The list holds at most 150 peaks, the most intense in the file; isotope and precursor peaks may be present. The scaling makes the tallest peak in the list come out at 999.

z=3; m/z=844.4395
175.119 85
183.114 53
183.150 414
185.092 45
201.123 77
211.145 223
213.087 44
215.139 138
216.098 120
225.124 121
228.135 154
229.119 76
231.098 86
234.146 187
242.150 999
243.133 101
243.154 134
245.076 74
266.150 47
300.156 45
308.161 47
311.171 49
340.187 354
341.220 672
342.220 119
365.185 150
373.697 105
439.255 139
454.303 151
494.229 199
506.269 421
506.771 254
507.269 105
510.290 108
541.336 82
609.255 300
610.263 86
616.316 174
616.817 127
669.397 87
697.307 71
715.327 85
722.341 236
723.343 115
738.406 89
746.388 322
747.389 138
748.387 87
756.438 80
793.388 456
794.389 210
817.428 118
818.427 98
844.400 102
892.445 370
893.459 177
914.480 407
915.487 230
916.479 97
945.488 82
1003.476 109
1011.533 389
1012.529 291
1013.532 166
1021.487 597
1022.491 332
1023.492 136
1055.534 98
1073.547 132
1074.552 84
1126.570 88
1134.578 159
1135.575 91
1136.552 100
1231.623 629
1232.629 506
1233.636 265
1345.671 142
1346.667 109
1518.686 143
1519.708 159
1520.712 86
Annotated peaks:
183.114	internal IS-H2O
183.150	internal PI-CO
201.123	internal IS
211.145	internal PI
213.087	internal TE-H2O
215.139	internal EL-CO
216.098	internal SQ
225.124	b2-NH3
228.135	internal QV
229.119	internal EV
231.098	internal TE
234.146	y2
242.150	b2
243.133	internal EL
243.154	b2+i
245.076	internal DE
300.156	internal EVA
340.187	internal PIE
341.220	b3
342.220	b3+i
365.185	y3
439.255	internal PIEV
454.303	b4
494.229	y4
510.290	internal PIEVA
541.336	b5
609.255	y5
610.263	y5+i
616.316	y11^2
616.817	y11^2+i
669.397	b6
722.341	y6
723.343	y6+i
793.388	y7
794.389	y7+i
892.445	y8
1003.476	y9-H2O
1021.487	y9
1022.491	y9+i
1023.492	y9+2i
1055.534	b10-H2O
1073.547	b10
1074.552	b10+i
1134.578	y10
1135.575	y10+i
1231.623	y11
1232.629	y11+i
1233.636	y11+2i
1345.671	y12
1346.667	y12+i
Top hit: IQVISQSSTELNPIEVAIDEMSK 99%
Mods: none
Calculated monoisotopic mass: 2530.2836 Da
Precursor mass error: +5.1 ppm
Explained intensity: 69%
Backbone bonds with an ion: 17 of 22
Neutral mass: 2530.297 Da

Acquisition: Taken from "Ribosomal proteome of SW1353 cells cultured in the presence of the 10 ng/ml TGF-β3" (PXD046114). The specimen is from Homo sapiens. Conditions of this sample: strain: SW1353; material: isolated ribosomes (cytoplasmic fraction); treatment: TGF-beta3; dose: 10 ng/ml; time: 3 days; medium: DMEM high glucose with 10% fetal calf serum; extract: sucrose cushion ribosome pellet. Protein cleavage by trypsin. Run on Q Exactive HF.